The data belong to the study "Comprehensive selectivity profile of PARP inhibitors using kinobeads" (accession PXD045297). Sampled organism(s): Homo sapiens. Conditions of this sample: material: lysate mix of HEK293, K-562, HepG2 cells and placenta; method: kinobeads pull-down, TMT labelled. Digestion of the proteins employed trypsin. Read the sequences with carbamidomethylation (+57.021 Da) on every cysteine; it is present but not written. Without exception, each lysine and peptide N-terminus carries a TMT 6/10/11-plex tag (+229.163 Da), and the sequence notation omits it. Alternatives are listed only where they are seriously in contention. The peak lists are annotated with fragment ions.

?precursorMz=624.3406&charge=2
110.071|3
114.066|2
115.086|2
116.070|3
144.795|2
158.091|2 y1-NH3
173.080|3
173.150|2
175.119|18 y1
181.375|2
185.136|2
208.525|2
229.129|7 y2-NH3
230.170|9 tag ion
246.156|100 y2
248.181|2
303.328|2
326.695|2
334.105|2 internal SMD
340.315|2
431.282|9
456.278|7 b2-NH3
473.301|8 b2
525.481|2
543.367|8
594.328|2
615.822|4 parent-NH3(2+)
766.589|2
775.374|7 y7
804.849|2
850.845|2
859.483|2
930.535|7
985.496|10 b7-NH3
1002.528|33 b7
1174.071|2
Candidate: SRPVSMDAR
Estimated confidence: good
Modifications: only the fixed ones
Elemental formula: C48[13C]4H91N16[15N]O16S
Calculated mass: 1246.6655 Da
Intensity explained: 75%
Backbone bonds with an ion: 3 of 8
Protein: Serine/threonine-protein kinase 10 (STK10, O94804)
Organism: Homo sapiens
Observed mass: 1246.667 Da